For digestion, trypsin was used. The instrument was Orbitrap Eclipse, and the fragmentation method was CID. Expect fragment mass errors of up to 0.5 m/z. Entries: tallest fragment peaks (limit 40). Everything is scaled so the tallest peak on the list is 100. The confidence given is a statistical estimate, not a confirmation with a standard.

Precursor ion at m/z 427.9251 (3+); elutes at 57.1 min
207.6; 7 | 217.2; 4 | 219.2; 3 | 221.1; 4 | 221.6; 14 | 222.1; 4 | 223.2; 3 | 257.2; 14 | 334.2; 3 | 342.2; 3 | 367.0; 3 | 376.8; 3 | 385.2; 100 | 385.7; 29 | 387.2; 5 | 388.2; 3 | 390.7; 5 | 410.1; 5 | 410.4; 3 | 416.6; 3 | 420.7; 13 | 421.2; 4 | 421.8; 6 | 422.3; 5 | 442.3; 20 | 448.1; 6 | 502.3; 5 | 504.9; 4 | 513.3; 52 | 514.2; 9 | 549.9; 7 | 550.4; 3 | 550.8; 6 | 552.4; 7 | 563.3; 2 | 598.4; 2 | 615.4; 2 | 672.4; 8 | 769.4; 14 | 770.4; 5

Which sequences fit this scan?
(+304.21)-HAPGLDLVR
Assignment confidence: near certain

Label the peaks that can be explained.
b1²⁺ at 221.6, y2-NH3 or b2²⁺ at 257.2, b4²⁺ at 334.2, y7²⁺ at 385.2, y3 at 387.2, y8²⁺ at 420.7, b1 at 442.3, y4 at 502.3, b7²⁺ at 504.9, b2 at 513.3, b2 13C at 514.2, y5 at 615.4, y6 at 672.4, y7 at 769.4, y7 13C at 770.4

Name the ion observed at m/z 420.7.
The ion at m/z 420.7 is y8²⁺, corresponding to the last 8 residues (APGLDLVR), charge 2+.